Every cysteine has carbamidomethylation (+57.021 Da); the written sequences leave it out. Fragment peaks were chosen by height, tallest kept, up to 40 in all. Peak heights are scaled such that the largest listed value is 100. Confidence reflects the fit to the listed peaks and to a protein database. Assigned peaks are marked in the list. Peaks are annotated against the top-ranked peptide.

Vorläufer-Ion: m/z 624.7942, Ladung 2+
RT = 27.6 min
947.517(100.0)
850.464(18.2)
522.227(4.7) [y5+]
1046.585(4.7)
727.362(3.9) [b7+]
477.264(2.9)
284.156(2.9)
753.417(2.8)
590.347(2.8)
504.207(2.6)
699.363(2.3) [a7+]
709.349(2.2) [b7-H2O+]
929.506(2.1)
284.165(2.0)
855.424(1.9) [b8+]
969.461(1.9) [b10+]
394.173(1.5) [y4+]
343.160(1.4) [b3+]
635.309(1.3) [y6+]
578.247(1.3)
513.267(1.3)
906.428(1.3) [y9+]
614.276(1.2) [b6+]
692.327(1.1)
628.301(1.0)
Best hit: LNDPSSIQGGFN (prob. 90%)
Formula: C53H81N15O20
Monoisotopic mass: 1247.5782 Da
Cleavages seen: 5 of 11
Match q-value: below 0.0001
Neutral mass: 1247.574 Da
Peptide ends: one end was not made by the enzyme

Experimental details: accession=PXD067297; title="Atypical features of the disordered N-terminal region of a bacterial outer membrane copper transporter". Sample organism: Caulobacter vibrioides NA1000. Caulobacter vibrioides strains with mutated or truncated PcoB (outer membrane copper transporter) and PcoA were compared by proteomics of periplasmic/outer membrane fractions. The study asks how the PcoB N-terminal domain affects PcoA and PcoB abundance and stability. Recorded for this sample: strain: NA1000; medium: PYE. Enzyme used for proteolysis: trypsin. Source instrument: timsTOF Pro.